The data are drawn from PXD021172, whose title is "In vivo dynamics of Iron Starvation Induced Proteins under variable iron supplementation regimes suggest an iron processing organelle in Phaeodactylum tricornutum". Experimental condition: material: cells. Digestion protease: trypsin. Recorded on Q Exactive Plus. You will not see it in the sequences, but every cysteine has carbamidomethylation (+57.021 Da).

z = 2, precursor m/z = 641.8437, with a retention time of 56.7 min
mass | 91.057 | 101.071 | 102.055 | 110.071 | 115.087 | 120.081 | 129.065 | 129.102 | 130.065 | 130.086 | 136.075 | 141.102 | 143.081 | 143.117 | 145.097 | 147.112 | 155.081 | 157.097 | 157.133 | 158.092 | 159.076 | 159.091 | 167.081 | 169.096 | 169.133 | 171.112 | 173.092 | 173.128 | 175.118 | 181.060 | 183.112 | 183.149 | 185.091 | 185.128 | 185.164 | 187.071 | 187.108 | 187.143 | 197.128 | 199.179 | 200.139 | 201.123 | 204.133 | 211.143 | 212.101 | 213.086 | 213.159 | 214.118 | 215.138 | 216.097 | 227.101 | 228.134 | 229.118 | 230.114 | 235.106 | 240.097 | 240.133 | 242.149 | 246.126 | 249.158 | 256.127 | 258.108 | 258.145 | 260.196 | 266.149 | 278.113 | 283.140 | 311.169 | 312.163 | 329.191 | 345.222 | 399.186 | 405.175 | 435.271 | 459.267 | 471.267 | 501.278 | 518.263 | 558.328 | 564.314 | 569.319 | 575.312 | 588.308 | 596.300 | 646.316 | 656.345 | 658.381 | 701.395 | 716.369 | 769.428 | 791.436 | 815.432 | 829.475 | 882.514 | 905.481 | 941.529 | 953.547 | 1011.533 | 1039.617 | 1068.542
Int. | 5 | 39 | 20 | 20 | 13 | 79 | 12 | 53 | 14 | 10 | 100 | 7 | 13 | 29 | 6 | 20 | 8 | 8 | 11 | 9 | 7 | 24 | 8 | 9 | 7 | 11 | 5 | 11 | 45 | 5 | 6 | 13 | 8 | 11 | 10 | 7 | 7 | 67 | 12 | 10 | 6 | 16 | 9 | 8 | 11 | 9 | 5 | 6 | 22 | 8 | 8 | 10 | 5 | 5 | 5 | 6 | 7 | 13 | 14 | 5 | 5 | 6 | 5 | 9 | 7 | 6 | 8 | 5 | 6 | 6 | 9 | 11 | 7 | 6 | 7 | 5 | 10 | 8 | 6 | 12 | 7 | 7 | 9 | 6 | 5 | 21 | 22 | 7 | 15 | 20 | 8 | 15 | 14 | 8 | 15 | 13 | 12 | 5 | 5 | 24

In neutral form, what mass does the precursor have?
M = (m/z − 1.00728) × 2 = 1281.673 Da.

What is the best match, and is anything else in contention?
TLYNNIELFR
Est. probability: 99%

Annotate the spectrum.
y1 = 175.118, y3 = 435.271, y4 = 564.314, y6 = 791.436, y7 = 905.481, y8 = 1068.542, b2 = 215.138, y1-NH3 = 158.092, b2-H2O = 197.128, a2 = 187.143, imm. E = 102.055, imm. F = 120.081, imm. Y = 136.075

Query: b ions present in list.
b2.

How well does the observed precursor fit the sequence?
Computed m/z 641.8431, giving +0.9 ppm error.

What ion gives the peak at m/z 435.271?
The ion observed at m/z 435.271 is y3. It represents the last 3 residues (LFR), charge 1+.

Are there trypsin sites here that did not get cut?
Zero missed sites.